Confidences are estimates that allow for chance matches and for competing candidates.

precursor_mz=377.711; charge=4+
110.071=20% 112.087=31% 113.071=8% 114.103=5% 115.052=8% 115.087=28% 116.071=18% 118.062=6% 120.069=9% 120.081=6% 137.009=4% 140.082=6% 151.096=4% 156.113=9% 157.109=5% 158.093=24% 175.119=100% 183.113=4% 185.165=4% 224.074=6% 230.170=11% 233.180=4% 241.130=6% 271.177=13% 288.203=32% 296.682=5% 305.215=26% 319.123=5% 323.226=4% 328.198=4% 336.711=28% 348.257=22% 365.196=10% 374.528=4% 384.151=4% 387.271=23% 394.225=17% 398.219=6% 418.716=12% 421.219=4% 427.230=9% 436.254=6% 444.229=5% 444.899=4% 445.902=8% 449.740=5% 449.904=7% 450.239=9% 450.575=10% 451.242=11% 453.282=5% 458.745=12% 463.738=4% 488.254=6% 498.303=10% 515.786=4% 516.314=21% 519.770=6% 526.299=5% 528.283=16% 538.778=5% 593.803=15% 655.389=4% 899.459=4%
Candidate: (tmtpro)-MREDREVLR, 99%
Protein match: DNA-directed RNA polymerase II subunit RPB1 (POLR2A, P24928) | Protein positions: 959-967 | Organism: Homo sapiens | Precursor neutral mass: 1506.815 Da | Residues whose order the peaks leave open: none
Ion assignments:
Imm-R-NH3	112.09
y1-H2O	157.11
y1-NH3	158.09
y1	175.12
y2-NH3	271.18
y2	288.20
b2 2+	296.68
cleaved tag	305.22
y5-NH3 2+	328.20
y5 2+	336.71
b6 3+	374.53
y3	387.27
y6 2+	394.23
b4 2+	418.72
b1	436.25
y7-H2O 2+	449.74
y7 2+	458.75
b5-NH3 2+	488.25
y4-H2O	498.30
y4	516.31
y8-NH3 2+	528.28
y5-NH3	655.39
y7-NH3	899.46

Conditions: The sample was taken from Homo sapiens. Sample details: strain: LNCaP; material: nuclear lysate. Digestion was done with trypsin. Fragment spectra were generated by HCD and measured on Orbitrap Exploris 480.